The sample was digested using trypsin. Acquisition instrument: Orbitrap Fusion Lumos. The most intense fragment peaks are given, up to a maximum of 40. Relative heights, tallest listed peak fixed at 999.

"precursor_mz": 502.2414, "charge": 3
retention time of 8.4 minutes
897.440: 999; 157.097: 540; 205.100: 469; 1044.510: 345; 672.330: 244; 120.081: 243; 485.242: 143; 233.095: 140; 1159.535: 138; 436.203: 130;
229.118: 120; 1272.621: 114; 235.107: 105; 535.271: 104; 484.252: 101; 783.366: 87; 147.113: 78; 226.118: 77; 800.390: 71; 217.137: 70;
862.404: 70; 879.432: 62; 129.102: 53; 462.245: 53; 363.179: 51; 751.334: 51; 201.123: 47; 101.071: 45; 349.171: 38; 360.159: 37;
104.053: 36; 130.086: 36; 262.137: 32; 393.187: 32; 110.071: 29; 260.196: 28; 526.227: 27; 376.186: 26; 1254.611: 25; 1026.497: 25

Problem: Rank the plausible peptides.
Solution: TMLDFPQHVSSDK, probability 0.99

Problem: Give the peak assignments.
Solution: Imm-Q at 101.071; Imm-M at 104.053; Imm-H at 110.071; Imm-F at 120.081; y_1-H2O at 129.102; y_1-NH3 at 130.086; y_1 at 147.113; LD-CO internal at 201.123; a_2 at 205.100; PQ internal at 226.118; LD internal at 229.118; b_2 at 233.095; y_2 at 262.137; y_3 at 349.171; MLD internal at 360.159; PQH internal at 363.179; LDF internal at 376.186; y_4 at 436.203; PQHV internal at 462.245; y_5 at 535.271; y_6 at 672.330; y_7-NH3 at 783.366; y_7 at 800.390; y_8-H2O at 879.432; y_8 at 897.440; y_9-H2O at 1026.497; y_9 at 1044.510; y_10 at 1159.535; y_11-H2O at 1254.611; y_11 at 1272.621